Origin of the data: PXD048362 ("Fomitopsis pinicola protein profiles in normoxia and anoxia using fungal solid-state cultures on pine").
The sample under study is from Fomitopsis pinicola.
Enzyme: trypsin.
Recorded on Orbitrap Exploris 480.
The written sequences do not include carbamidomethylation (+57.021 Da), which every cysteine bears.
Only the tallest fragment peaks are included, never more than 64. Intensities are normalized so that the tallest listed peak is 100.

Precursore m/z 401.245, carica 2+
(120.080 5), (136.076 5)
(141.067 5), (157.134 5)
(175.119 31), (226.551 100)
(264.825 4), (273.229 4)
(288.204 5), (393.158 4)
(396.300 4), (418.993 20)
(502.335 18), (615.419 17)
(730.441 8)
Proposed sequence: ADLTLLR - 99%
Modifications: none
Chemical formula: C35H64N10O11
Calculated mass: 800.4756 Da
Share of listed intensity explained: 34%
Bond coverage: 5 of 6
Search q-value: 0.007
From protein: asparagine synthase (glutamine-hydrolyzing) (FOMPIDRAFT_1154940, S8FYJ7)
Precursor neutral mass: 800.475 Da
Assigned peaks: 175.119 [y1], 288.204 [y2], 502.335 [y4], 615.419 [y5], 730.441 [y6]